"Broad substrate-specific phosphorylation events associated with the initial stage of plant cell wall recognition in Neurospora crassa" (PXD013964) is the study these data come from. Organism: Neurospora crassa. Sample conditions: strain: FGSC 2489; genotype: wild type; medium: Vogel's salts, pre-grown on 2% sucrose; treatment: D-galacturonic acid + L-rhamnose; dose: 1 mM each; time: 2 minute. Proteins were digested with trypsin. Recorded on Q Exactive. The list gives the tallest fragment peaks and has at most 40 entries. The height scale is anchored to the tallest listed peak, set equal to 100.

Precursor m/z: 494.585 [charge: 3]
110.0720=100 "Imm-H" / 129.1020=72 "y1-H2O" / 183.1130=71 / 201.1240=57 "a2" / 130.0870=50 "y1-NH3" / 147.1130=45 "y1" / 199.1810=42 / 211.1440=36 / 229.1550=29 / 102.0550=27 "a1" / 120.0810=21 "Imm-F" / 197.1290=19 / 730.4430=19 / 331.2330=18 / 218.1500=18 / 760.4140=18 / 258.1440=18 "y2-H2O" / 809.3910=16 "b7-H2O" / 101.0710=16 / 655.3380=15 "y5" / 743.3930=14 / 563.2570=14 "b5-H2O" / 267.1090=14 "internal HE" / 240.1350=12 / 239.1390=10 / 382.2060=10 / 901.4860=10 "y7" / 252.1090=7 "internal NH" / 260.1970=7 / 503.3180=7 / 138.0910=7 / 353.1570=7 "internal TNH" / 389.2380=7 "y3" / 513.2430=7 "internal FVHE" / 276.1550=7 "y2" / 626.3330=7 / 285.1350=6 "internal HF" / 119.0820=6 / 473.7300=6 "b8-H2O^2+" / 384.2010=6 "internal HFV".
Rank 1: EVTNHFVHELEK, probable
Modifications: none | Matched intensity: 58% | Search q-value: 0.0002 | From protein: Phosphotransferase (emp-1, V5IP98) | Measured neutral mass: 1480.733 Da | Residues the ladder does not order: E1-H5, F6-V7, H8-E9